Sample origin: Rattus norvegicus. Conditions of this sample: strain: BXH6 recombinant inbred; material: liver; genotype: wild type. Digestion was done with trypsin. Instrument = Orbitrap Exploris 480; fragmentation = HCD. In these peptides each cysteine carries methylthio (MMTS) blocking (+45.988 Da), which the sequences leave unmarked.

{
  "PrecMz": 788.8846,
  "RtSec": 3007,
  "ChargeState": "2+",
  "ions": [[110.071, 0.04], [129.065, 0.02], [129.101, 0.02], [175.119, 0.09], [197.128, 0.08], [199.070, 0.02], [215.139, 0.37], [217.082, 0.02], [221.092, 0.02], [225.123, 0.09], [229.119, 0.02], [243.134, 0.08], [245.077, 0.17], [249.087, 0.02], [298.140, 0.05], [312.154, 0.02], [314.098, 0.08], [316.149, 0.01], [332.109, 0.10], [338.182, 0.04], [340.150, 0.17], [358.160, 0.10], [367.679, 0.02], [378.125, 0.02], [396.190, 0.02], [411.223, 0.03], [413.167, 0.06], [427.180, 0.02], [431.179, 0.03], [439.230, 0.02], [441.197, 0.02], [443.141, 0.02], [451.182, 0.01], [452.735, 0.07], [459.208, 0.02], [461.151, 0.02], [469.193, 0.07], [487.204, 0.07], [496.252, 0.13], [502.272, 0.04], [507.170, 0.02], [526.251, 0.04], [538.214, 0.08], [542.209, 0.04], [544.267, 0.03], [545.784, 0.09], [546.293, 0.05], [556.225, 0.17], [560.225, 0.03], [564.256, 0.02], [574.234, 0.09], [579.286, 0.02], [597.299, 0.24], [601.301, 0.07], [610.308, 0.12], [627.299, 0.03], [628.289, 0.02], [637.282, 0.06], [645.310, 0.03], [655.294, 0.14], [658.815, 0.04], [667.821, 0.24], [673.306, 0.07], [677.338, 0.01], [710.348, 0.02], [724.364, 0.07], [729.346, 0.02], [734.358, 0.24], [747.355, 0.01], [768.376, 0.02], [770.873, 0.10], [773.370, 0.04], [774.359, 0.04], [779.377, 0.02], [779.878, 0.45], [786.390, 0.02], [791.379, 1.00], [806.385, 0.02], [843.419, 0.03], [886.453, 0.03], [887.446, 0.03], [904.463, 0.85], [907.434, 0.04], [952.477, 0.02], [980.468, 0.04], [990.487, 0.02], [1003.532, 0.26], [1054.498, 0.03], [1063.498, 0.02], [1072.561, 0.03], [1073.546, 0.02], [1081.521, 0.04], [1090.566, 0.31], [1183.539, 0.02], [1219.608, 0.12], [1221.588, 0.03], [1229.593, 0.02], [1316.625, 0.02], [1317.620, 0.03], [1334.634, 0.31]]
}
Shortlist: {"EIDESVLGHTGTYR": "almost certain"}
Modified residues: none
Elemental formula: C67H105N19O25
Theoretical neutral mass: 1575.7529 Da
Precursor mass error: +1.1 ppm
Intensity explained: 86%
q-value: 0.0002
Neutral mass: 1575.755 Da
Order taken from the database: none
What each peak is: Imm-H = 110.071, y1 = 175.119, internal-ES-H2O = 199.070, a2 = 215.139, internal-ES = 217.082, b2-H2O = 225.123, internal-ID = 229.119, b2 = 243.134, internal-DE = 245.077, internal-ESV-H2O = 298.140, internal-DES-H2O = 314.098, internal-ESV = 316.149, internal-DES = 332.109, y2 = 338.182, b3-H2O = 340.150, b3 = 358.160, y7(2+) = 396.190, internal-DESV = 431.179, y3 = 439.230, y8(2+) = 452.735, a4 = 459.208, b4-H2O = 469.193, b4 = 487.204, y4 = 496.252, y9(2+) = 502.272, y10(2+) = 545.784, b5-H2O = 556.225, b5 = 574.234, y5-H2O = 579.286, y5 = 597.299, y11-H2O(2+) = 601.301, y11(2+) = 610.308, a6 = 645.310, b6-H2O = 655.294, y12-H2O(2+) = 658.815, y12(2+) = 667.821, b6 = 673.306, y13(2+) = 724.364, y6 = 734.358, b7-H2O = 768.376, y7-H2O = 773.370, y7-NH3 = 774.359, precursor-H2O(2+) = 779.878, b7 = 786.390, y7 = 791.379, y8-H2O = 886.453, y8-NH3 = 887.446, y8 = 904.463, a9 = 952.477, b9 = 980.468, y9 = 1003.532, b10-H2O = 1063.498, y10-H2O = 1072.561, y10-NH3 = 1073.546, b10 = 1081.521, y10 = 1090.566, y11 = 1219.608, y12-H2O = 1316.625, y12-H2O M+1 = 1317.620, y12 = 1334.634